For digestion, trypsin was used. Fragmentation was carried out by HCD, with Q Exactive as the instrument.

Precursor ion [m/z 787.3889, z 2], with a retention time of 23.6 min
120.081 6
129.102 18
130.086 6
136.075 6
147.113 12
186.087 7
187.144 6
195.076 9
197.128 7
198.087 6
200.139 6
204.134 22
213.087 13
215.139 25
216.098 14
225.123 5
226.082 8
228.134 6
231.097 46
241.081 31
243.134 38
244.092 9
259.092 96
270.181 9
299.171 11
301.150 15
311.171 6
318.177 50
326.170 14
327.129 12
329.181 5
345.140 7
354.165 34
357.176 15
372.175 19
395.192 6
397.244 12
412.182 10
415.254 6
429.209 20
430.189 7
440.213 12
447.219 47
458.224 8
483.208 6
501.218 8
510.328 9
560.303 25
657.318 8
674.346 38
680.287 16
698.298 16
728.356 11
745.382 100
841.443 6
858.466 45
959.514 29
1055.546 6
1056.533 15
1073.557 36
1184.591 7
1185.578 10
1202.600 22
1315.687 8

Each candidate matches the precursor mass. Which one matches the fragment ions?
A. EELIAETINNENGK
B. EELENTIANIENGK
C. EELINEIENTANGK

Choose B, EELENTIANIENGK. Matched fragment ions of the b and y series: 8 for A, 15 for B and 10 for C.

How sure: 99%
Ions assigned:
129.102: y1-18
130.086: y1-17
147.113: y1
186.087: internal AN
187.144: internal TI-28
197.128: internal TI-18
198.087: internal NT-18
200.139: internal NI-28
204.134: y2
215.139: internal TI
216.098: internal NT
225.123: internal EL-18
226.082: internal EN-18
228.134: internal NI
231.097: a2
241.081: b2-18
243.134: internal EL
244.092: internal EN
259.092: b2
299.171: internal IAN
301.150: y3-17
311.171: internal NTI-18
318.177: y3
327.129: internal ENT-18
329.181: internal NTI
345.140: internal ENT
354.165: b3-18
357.176: internal LEN
372.175: b3
429.209: y4-18
430.189: y4-17
447.219: y4
458.224: internal LENT
483.208: b4-18
501.218: b4
560.303: y5
657.318: y6-17
674.346: y6
698.298: b6-18
728.356: y7-17
745.382: y7
841.443: y8-17
858.466: y8
959.514: y9
1055.546: y10-18
1056.533: y10-17
1073.557: y10
1184.591: y11-18
1185.578: y11-17
1202.600: y11
1315.687: y12